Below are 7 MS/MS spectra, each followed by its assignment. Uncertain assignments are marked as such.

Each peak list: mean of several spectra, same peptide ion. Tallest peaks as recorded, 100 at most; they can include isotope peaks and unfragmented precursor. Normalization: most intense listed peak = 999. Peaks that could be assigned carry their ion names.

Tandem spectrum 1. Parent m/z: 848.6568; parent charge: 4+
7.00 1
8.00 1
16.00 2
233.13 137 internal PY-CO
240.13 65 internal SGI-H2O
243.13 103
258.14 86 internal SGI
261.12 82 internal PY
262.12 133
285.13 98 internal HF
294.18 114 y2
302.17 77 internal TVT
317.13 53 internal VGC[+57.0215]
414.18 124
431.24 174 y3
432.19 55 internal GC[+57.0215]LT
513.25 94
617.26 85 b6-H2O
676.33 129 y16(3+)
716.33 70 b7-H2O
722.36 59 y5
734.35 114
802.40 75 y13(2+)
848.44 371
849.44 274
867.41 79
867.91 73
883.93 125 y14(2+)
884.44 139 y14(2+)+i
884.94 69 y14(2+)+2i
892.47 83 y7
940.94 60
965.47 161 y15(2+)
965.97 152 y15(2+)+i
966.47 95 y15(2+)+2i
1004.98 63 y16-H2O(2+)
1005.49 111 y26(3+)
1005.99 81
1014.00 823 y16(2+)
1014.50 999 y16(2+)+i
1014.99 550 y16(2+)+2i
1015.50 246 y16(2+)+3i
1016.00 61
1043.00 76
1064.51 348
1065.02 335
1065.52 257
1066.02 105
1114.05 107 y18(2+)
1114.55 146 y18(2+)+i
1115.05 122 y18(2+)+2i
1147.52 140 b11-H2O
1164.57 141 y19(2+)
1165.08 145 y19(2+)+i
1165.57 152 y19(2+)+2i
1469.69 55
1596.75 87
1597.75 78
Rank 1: FN[+0.9840]DSGIVGC[+57.0215]LTVTPYYNRPSQEGLYQHFK, 0.90
Share of listed intensity explained: 67%
Backbone bonds with an ion: 11 of 28

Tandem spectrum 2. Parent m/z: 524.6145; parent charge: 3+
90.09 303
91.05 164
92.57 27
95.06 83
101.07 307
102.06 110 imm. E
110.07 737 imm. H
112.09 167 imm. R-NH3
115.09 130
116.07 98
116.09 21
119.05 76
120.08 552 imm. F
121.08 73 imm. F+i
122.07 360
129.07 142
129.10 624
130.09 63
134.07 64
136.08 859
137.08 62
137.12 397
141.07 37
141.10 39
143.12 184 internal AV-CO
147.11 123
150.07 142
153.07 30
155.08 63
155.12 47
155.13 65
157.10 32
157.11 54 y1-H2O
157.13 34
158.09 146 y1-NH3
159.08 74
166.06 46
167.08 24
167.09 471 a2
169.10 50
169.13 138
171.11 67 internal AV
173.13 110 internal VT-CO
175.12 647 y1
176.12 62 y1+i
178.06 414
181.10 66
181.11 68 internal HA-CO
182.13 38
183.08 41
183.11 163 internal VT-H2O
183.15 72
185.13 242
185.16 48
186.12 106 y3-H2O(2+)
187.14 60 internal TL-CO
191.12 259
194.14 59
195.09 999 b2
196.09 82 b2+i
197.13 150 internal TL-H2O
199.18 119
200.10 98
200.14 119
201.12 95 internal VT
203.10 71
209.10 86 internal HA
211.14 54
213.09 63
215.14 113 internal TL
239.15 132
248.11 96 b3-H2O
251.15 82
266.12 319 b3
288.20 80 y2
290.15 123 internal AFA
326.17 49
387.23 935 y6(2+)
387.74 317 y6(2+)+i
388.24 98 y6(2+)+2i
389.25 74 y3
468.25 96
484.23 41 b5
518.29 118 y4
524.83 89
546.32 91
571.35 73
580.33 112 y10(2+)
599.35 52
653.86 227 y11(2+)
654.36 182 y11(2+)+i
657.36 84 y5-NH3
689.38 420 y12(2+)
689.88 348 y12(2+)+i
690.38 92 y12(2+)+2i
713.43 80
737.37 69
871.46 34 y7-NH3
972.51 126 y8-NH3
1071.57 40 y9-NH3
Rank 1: GHAFAVTDVRETLR, 0.99
Share of listed intensity explained: 56%
Backbone bonds with an ion: 9 of 13

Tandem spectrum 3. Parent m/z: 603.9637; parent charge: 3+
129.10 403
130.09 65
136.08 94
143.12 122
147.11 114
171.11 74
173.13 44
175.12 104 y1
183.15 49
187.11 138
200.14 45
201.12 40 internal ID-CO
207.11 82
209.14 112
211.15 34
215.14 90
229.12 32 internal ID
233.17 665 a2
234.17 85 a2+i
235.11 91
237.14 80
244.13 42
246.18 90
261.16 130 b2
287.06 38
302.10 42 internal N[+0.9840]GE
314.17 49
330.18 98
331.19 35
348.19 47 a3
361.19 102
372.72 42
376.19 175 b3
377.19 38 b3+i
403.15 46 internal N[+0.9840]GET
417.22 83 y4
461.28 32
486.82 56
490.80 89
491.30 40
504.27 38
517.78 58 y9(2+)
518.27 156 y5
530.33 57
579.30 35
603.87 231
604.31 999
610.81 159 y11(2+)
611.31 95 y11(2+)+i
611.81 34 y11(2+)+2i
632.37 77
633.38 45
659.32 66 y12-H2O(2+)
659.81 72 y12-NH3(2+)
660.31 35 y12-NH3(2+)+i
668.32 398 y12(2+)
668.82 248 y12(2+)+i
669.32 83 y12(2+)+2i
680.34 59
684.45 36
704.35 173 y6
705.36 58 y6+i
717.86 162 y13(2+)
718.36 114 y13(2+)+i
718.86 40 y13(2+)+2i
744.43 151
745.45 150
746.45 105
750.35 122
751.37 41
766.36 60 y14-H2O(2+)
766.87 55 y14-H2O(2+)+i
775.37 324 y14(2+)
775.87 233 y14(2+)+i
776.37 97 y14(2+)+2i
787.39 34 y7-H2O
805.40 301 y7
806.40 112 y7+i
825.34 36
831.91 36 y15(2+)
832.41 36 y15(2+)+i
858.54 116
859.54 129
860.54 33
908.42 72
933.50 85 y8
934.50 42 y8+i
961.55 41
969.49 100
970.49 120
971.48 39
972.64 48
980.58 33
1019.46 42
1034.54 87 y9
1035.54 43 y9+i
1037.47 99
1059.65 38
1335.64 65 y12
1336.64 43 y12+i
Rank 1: FIDVN[+0.9840]GETKTWTGQGR, 0.99
Share of listed intensity explained: 48%
Backbone bonds with an ion: 12 of 15

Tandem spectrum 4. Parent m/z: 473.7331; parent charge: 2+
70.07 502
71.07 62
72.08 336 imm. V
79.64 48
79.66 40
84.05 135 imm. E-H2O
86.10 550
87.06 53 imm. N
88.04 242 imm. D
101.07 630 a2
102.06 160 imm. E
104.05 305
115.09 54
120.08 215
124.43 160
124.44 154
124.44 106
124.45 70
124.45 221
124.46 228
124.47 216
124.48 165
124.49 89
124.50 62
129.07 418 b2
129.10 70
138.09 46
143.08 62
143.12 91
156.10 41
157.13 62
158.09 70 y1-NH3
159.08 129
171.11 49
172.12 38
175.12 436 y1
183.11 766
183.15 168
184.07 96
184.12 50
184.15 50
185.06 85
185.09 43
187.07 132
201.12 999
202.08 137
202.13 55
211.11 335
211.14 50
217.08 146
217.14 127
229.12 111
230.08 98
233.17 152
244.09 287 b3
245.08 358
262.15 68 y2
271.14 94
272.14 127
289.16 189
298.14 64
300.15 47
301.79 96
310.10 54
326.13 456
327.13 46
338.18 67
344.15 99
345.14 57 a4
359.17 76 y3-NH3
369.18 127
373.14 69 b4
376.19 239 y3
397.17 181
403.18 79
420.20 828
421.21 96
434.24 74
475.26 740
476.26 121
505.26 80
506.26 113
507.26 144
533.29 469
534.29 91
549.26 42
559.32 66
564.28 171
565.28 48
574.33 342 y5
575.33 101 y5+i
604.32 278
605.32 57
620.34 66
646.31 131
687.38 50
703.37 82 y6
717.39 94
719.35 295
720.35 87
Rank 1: GADEVVNSR, 0.99
Share of listed intensity explained: 22%
Backbone bonds with an ion: 6 of 8

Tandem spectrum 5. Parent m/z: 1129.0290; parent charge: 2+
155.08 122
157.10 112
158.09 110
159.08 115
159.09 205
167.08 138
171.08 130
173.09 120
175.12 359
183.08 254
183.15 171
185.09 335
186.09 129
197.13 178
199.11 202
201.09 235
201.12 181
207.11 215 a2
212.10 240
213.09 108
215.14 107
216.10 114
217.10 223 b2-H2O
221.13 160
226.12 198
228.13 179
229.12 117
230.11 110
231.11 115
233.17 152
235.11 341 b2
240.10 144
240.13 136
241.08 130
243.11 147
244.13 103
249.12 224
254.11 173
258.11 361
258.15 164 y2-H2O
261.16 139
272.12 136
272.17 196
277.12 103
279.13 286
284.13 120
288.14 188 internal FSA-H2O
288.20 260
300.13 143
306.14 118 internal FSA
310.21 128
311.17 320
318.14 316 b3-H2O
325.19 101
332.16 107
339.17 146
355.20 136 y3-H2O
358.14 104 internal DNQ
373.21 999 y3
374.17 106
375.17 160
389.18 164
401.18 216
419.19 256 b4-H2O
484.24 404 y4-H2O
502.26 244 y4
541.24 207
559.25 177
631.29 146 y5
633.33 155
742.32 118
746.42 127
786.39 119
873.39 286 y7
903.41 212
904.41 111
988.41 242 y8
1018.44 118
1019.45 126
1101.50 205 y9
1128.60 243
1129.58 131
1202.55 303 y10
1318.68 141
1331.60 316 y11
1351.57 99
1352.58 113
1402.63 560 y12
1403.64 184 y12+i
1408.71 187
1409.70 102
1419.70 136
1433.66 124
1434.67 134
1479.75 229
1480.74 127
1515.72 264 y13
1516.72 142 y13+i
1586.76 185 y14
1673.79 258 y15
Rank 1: FSTTFSALAETLDNQEEPEK, 0.99
Share of listed intensity explained: 36%
Backbone bonds with an ion: 13 of 19

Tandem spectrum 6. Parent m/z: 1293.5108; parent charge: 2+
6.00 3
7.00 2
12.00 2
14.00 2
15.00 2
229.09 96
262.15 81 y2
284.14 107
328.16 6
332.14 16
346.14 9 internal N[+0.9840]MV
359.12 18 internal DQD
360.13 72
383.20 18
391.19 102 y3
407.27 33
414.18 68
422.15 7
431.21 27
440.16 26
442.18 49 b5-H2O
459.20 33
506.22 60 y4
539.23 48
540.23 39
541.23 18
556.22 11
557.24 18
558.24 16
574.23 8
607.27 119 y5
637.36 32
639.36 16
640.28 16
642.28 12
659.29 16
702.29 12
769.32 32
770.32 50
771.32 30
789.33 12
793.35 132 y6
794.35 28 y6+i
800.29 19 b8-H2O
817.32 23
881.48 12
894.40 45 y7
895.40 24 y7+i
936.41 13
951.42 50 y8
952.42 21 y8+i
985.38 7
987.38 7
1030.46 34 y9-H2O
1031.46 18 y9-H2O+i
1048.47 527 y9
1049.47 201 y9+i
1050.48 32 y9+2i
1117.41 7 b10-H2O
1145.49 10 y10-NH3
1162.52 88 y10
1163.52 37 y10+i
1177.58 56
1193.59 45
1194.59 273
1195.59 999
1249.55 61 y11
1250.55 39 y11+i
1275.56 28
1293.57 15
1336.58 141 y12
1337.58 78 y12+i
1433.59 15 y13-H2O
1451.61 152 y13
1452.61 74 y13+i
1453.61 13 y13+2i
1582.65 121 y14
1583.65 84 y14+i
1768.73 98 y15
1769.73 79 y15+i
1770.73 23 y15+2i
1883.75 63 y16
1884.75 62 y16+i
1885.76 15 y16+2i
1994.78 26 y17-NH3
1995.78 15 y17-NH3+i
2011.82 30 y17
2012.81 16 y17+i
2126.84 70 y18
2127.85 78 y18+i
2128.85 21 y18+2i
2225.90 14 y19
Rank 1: GGN[+0.9840]MVDQDWMDSSNPGTWTDESR, 0.70; else GGNMVDQ[+0.9840]DWMDSSNPGTWTDESR, 0.25

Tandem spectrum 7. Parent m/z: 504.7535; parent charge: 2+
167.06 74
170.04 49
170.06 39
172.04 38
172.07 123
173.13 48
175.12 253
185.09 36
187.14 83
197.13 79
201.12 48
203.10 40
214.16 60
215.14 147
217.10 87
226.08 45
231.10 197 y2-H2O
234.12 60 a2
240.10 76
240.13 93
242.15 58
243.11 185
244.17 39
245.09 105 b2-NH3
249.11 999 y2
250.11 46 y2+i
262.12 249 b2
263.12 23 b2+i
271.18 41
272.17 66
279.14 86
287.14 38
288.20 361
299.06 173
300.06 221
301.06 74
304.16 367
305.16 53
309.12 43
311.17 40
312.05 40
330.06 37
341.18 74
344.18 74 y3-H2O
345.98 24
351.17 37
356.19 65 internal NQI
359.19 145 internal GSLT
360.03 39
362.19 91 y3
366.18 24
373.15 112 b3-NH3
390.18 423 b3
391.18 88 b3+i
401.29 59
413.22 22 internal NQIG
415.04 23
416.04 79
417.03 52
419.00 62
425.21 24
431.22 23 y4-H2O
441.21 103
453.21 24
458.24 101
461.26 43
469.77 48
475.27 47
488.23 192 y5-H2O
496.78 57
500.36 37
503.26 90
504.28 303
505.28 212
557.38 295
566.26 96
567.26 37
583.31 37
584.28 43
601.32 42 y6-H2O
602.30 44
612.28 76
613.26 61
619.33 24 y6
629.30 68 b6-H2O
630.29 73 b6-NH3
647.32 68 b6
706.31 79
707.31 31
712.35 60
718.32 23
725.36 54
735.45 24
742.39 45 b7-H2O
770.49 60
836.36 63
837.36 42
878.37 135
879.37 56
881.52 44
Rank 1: FNQIGSLTE, 0.99
Share of listed intensity explained: 34%
Backbone bonds with an ion: 4 of 8

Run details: The biological material was derived from Escherichia coli. Fragmentation was done with HCD.